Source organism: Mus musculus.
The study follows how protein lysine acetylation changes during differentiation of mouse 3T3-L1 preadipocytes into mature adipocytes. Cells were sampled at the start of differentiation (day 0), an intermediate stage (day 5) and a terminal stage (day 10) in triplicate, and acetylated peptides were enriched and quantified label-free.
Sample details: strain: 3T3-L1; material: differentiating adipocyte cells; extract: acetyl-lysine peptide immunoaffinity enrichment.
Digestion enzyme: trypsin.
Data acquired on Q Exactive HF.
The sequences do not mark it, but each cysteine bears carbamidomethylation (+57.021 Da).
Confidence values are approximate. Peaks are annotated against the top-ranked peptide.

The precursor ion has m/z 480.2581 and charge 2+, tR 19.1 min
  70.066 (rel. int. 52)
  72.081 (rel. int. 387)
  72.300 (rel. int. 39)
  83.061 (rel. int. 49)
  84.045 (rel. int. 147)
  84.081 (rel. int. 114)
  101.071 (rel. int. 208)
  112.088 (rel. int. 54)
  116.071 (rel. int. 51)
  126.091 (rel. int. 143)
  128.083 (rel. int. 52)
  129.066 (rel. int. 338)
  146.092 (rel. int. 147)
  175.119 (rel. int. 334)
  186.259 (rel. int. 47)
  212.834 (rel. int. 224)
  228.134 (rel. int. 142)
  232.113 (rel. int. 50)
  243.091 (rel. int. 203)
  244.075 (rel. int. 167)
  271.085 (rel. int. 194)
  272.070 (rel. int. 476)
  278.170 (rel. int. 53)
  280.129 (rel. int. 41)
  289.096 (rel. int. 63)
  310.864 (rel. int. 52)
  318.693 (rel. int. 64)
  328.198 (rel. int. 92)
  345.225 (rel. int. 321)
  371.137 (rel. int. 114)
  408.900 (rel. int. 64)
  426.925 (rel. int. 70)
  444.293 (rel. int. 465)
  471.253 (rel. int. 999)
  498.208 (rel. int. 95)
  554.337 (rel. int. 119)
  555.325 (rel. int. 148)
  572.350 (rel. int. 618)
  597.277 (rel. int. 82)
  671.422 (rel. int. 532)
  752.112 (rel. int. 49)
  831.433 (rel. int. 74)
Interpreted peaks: 175.12 y_1 +R; 345.23 y_2 +K[+42.0106]; 444.29 y_3 +V; 572.35 y_4 +Q; 671.42 y_5 +V; 289.10 b_2 +QC; 328.20 y_2-NH3; 554.34 y_4-H2O; 555.33 y_4-NH3; 278.17 y_4-NH3^2+; 271.09 b_2-H2O; 272.07 b_2-NH3; 371.14 b_3-NH3; 498.21 b_4-H2O; 597.28 b_5-H2O; 101.07 a_1; 471.25 p-H2O^2+; 228.13 int. VQ; 72.08 imm. V; 84.05 imm. Q-NH3; 112.09 imm. R-NH3; 126.09 imm. K(ac)-NH3
Likeliest peptide: QCVQVK[+42.0106]R - high
Modifications: acetylation on K6; Chemical formula: C39H70N14O12S; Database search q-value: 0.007; Protein's organism: Mus musculus; Stretches of unproven order: Q1-C2